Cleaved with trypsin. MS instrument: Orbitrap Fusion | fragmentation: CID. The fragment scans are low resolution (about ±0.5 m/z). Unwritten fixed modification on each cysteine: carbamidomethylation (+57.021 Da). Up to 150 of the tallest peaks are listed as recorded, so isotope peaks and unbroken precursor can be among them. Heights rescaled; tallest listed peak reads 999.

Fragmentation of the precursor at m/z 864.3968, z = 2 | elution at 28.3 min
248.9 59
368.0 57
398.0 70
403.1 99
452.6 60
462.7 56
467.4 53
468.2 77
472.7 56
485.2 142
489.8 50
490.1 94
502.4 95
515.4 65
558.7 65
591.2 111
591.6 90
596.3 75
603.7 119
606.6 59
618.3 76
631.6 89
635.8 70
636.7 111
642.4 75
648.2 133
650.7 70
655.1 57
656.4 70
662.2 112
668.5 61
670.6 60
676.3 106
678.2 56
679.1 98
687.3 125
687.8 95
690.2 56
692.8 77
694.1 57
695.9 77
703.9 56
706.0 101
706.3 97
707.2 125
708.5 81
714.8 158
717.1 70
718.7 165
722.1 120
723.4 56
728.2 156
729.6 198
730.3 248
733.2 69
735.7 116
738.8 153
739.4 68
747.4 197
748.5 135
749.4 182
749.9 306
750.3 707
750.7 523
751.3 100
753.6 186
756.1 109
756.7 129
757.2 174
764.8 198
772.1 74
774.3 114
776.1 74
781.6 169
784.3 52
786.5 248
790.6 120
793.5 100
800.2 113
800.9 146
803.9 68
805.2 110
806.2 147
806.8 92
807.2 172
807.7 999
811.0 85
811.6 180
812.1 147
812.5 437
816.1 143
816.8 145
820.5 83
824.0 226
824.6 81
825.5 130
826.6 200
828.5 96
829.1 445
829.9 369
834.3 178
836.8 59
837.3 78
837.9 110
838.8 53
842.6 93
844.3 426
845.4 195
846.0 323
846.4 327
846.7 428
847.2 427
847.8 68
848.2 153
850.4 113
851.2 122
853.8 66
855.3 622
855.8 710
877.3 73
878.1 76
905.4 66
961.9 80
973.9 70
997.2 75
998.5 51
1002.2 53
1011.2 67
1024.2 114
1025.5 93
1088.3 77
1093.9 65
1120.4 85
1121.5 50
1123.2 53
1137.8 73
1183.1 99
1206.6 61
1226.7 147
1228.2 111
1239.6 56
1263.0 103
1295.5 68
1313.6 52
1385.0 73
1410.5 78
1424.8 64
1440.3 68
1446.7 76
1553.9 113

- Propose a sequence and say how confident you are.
    QATNSTQYQDTSVER [0.99]

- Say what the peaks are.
    398.0 b4-NH3
  403.1 y3
  485.2 b5-NH3
  490.1 y4
  502.4 b5
  591.2 y5
  706.3 y6
  764.8 y13++
  834.3 y7
  855.8 p-H2O++
  877.3 b8-NH3
  1120.4 b10-NH3
  1121.5 b10-NH3 isotope
  1226.7 y10
  1313.6 y11
  1424.8 b13

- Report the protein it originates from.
  (thale cress) hypothetical protein (AT9943_LOCUS17093, A0A7G2F231), residues 385 to 399; the same sequence is also encoded elsewhere (other genes: 2).

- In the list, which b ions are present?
  b5 and b13.

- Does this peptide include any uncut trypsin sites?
  No, none.

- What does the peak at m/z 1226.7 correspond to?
  m/z 1226.7 = y10; the last 10 residues (TQYQDTSVER), charge 1+.